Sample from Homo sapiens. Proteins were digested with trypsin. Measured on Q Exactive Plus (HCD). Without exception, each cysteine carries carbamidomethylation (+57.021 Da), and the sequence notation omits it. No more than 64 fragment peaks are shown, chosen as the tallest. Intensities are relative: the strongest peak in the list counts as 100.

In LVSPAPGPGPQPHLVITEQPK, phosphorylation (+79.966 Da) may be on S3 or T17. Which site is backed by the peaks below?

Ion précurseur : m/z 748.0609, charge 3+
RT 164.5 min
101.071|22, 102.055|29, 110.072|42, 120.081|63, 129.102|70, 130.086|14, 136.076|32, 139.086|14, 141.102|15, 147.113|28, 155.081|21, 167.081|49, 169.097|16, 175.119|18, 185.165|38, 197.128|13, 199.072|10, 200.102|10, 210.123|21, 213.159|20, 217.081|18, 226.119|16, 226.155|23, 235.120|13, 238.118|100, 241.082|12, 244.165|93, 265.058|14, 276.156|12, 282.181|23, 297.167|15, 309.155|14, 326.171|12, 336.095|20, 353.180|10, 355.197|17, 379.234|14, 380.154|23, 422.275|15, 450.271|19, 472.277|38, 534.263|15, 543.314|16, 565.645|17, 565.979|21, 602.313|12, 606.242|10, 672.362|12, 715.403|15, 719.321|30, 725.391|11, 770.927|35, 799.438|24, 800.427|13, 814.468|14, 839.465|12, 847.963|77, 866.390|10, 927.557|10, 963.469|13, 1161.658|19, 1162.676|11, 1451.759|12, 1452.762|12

S3, not T17, is consistent with y14++ at 770.927, y15++ at 799.438 and y16++ at 847.963. The site turns out to be S3: LVS(ph)PAPGPGPQPHLVITEQPK.

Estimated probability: 99%
Peak identities: 147.11: y1 | 244.17: y2 | 602.31: y5 | 715.40: y6 | 814.47: y7 | 927.56: y8 | 1161.66: y10 | 770.93: y14++ | 799.44: y15++ | 847.96: y16++ | 213.16: b2 | 380.15: b3 | 129.10: y1-H2O | 130.09: y1-NH3 | 226.16: y2-H2O | 355.20: y3-NH3 | 282.18: b3-H3PO4 | 379.23: b4-H3PO4 | 450.27: b5-H3PO4 | 185.17: a2 | 226.12: APG internal | 309.16: PGPG internal | 336.10: S(ph)PA internal | 534.26: PGPGPQ internal | 101.07: immonium Q | 102.06: immonium E | 110.07: immonium H